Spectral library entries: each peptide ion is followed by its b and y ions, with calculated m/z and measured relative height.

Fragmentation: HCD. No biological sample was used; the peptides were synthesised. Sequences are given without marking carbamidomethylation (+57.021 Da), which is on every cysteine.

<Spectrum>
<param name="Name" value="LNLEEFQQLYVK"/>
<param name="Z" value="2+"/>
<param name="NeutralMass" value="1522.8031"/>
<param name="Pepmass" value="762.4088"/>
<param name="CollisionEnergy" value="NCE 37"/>
<m_z>147.113 228.134 246.181 341.218 409.245 470.261 522.329 599.304 650.387 778.446 925.514 1054.557 1183.599 1296.683</m_z>
<int>19.0 100.0 16.0 10.0 23.0 2.0 16.0 1.0 8.0 5.0 9.0 9.0 7.0 3.0</int>
<label>"y1" "b2" "y2" "b3" "y3" "b4" "y4" "b5" "y5" "y6" "y7" "y8" "y9" "y10"</label>
</Spectrum>

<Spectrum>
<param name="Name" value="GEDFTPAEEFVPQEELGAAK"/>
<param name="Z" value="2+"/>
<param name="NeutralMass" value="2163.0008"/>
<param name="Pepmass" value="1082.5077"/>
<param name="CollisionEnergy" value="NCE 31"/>
<m_z>147.113 187.071 218.150 289.187 302.098 346.208 449.167 459.293 550.214 588.335 717.378 807.904 845.436 847.347 858.428 942.489 976.389 1041.557 1188.626 1317.668 1446.711 1517.748 1614.801</m_z>
<int>2.0 4.0 3.0 1.0 14.0 7.0 2.0 6.0 9.0 5.0 5.0 7.0 2.0 1.0 2.0 100.0 1.0 12.0 10.0 7.0 6.0 3.0 21.0</int>
<label>"y1" "b2" "y2" "y3" "b3" "y4" "b4" "y5" "b5" "y6" "y7" "y15 2+" "y8" "b8" "y16 2+" "y9" "b9" "y10" "y11" "y12" "y13" "y14" "y15"</label>
</Spectrum>

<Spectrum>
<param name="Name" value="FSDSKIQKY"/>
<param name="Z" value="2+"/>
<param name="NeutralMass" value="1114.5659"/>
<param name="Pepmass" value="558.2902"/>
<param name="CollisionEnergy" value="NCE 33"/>
<m_z>182.081 235.108 310.176 350.135 383.727 438.235 484.756 551.319 565.262 678.346 679.414 766.446 806.404 881.473 968.505</m_z>
<int>100.0 39.0 64.0 13.0 23.0 17.0 54.0 19.0 19.0 26.0 13.0 41.0 35.0 50.0 81.0</int>
<label>"y1" "b2" "y2" "b3" "y6 2+" "y3" "y8 2+" "y4" "b5" "b6" "y5" "y6" "b7" "y7" "y8"</label>
</Spectrum>

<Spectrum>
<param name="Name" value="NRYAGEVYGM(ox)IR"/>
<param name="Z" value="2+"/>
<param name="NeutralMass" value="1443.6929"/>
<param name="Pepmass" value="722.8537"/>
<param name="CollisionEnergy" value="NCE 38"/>
<m_z>175.119 271.151 288.203 434.215 505.252 562.273 655.323 790.384 940.456 953.448 1010.469 1011.493 1157.504</m_z>
<int>100.0 50.0 32.2 3.3 5.6 7.8 12.2 60.0 13.3 21.1 45.6 22.2 5.6</int>
<label>"y1" "b2" "y2" "b3" "b4" "b5" "y5" "b7" "y8" "b8" "b9" "y9" "b10"</label>
</Spectrum>

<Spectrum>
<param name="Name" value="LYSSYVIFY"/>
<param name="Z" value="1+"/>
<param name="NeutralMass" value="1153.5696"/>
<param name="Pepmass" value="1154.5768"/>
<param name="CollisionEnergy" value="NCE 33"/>
<m_z>277.155 329.150 364.187 442.234 451.219 614.282 713.350 826.435</m_z>
<int>100.0 55.0 58.0 7.0 61.0 66.0 67.0 9.0</int>
<label>"b2" "y2" "b3" "y3" "b4" "b5" "b6" "b7"</label>
</Spectrum>

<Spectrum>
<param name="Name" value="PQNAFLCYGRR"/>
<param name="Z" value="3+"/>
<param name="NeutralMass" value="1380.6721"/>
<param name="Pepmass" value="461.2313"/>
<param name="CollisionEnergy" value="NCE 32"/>
<m_z>175.119 226.119 276.156 340.162 356.171 388.242 411.199 412.713 486.248 521.766 551.305 558.267 578.788 642.817 711.336 824.420 971.488</m_z>
<int>16.0 18.0 1.0 4.0 4.0 2.0 4.0 8.0 15.0 22.0 3.0 3.0 100.0 89.0 5.0 3.0 2.0</int>
<label>"y1" "b2" "y4 2+" "b3" "y5 2+" "y3" "b4" "y6 2+" "y7 2+" "y8 2+" "y4" "b5" "y9 2+" "y10 2+" "y5" "y6" "y7"</label>
</Spectrum>

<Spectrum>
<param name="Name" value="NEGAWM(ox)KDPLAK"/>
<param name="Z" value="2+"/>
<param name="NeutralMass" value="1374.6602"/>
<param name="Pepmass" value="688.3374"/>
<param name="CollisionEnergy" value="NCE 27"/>
<m_z>147.113 218.150 244.093 301.114 372.151 428.287 474.698 523.224 538.284 543.314 558.231 566.795 579.766 615.285 631.316 671.409 705.266 818.444 833.361 948.388 1004.523 1075.560 1132.582 1158.525 1229.562</m_z>
<int>10.0 21.0 10.0 9.0 9.0 100.0 1.0 2.0 2.0 5.0 2.0 30.0 3.0 2.0 13.0 4.0 5.0 9.0 2.0 66.0 15.0 3.0 9.0 8.0 7.0</int>
<label>"y1" "y2" "b2" "b3" "b4" "y4" "b8 2+" "b9 2+" "y9 2+" "y5" "b5" "y10 2+" "b10 2+" "b11 2+" "y11 2+" "y6" "b6" "y7" "b7" "b8" "y8" "y9" "y10" "b10" "b11"</label>
</Spectrum>

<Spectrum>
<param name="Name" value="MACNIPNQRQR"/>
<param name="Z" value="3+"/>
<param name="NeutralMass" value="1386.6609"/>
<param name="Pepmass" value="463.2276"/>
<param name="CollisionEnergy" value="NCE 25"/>
<m_z>203.085 363.116 399.720 456.262 513.284 593.299 628.817</m_z>
<int>11.0 3.0 21.0 8.0 30.0 100.0 83.0</int>
<label>"b2" "b3" "y6 2+" "y7 2+" "y8 2+" "y9 2+" "y10 2+"</label>
</Spectrum>

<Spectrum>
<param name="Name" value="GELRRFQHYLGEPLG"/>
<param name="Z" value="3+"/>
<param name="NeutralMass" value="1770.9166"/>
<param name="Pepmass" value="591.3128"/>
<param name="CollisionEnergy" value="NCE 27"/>
<m_z>189.123 286.176 512.775 594.307 650.849 679.360 743.881 792.408</m_z>
<int>2.0 15.0 3.0 6.0 21.0 8.0 100.0 6.0</int>
<label>"y2" "y3" "b8 2+" "b9 2+" "b10 2+" "b11 2+" "b12 2+" "b13 2+"</label>
</Spectrum>

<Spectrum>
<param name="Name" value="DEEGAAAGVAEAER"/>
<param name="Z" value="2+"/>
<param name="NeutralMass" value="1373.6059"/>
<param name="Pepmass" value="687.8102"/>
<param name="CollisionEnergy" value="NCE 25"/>
<m_z>175.119 245.077 304.162 374.119 375.199 431.141 502.178 504.241 565.775 573.215 575.278 644.252 674.347 701.274 731.368 800.342 802.405 873.442 944.480 1001.501 1130.544</m_z>
<int>6.0 43.0 4.0 18.0 13.0 14.0 24.0 14.0 13.0 15.0 46.0 13.0 17.0 5.0 100.0 8.0 76.0 69.0 12.0 38.0 11.0</int>
<label>"y1" "b2" "y2" "b3" "y3" "b4" "b5" "y4" "y12 2+" "b6" "y5" "b7" "y6" "b8" "y7" "b9" "y8" "y9" "y10" "y11" "y12"</label>
</Spectrum>

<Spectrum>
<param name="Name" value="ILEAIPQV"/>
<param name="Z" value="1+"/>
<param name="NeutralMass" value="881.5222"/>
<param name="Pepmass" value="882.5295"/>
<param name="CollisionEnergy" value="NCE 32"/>
<m_z>227.175 246.145 343.198 356.218 427.255 456.282 540.339</m_z>
<int>19.0 7.0 100.0 20.0 50.0 3.0 3.0</int>
<label>"b2" "y2" "y3" "b3" "b4" "y4" "b5"</label>
</Spectrum>

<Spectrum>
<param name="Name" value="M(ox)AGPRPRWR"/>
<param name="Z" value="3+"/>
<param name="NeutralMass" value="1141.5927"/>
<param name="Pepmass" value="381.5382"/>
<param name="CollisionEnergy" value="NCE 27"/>
<m_z>175.119 462.767 498.286</m_z>
<int>25.0 100.0 75.0</int>
<label>"y1" "y7 2+" "y8 2+"</label>
</Spectrum>

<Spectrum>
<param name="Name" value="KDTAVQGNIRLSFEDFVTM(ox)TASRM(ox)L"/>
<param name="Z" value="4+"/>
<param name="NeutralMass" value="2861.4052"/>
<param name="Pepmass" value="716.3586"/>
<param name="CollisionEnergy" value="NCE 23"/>
<m_z>132.102 244.129 279.137 347.681 421.199 435.238 471.723 521.257 522.270 558.953 593.308 607.976 640.999 674.681 694.355 700.362 715.891 723.693 757.376 780.412 837.926 841.391 862.099 911.111 911.460 912.111 942.438 960.994 1011.518 1085.036</m_z>
<int>8.0 2.0 6.0 5.0 9.0 6.0 45.0 4.0 32.0 7.0 30.0 6.0 8.0 20.0 37.0 37.0 15.0 3.0 8.0 6.0 54.0 23.0 8.0 10.0 100.0 6.0 27.0 75.0 17.0 4.0</int>
<label>"y1" "b2" "y2" "y6 2+" "y7 2+" "y3" "y8 2+" "y9 2+" "y4" "b15 3+" "y5" "b16 3+" "b17 3+" "b18 3+" "y6" "b7" "b13 2+" "b19 3+" "b20 3+" "b14 2+" "b15 2+" "y7" "b23 3+" "b24 3+" "b16 2+" "y24 3+" "y8" "b17 2+" "b18 2+" "b19 2+"</label>
</Spectrum>